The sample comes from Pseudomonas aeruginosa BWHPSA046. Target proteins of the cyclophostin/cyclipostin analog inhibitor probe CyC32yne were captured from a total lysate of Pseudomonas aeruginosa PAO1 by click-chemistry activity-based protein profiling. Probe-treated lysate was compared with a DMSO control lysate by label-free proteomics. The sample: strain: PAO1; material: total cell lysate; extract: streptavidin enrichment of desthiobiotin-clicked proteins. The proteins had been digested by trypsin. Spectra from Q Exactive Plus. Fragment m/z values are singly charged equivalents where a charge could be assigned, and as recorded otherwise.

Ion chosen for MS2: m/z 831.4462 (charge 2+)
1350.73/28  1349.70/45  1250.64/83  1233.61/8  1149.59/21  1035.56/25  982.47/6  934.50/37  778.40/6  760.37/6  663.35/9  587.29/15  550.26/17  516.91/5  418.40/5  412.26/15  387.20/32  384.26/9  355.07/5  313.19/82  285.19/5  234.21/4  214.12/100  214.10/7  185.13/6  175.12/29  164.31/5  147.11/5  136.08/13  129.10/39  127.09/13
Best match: [+57.0215]-VGVVTNTGTIIYPDR (0.70) or something else (0.30)
Measured neutral mass: 1660.878 Da
Peaks accounted for:
1350.73/28[?]  1349.70/45[y12+]  1250.64/83[y11+]  1233.61/8[y11-NH3+]  1149.59/21[y10+]  1035.56/25[y9+]  982.47/6[?]  934.50/37[y8+]  778.40/6[?]  760.37/6[?]  663.35/9[y5+]  587.29/15[?]  550.26/17[y4+]  516.91/5[?]  418.40/5[?]  412.26/15[b4+]  387.20/32[y3+]  384.26/9[a4+]  355.07/5[?]  313.19/82[b3+]  285.19/5[a3+]  234.21/4[?]  214.12/100[b2+]  214.10/7[?]  185.13/6[?]  175.12/29[y1+]  164.31/5[?]  147.11/5[?]  136.08/13[Y immonium]  129.10/39[a1+]  127.09/13[?]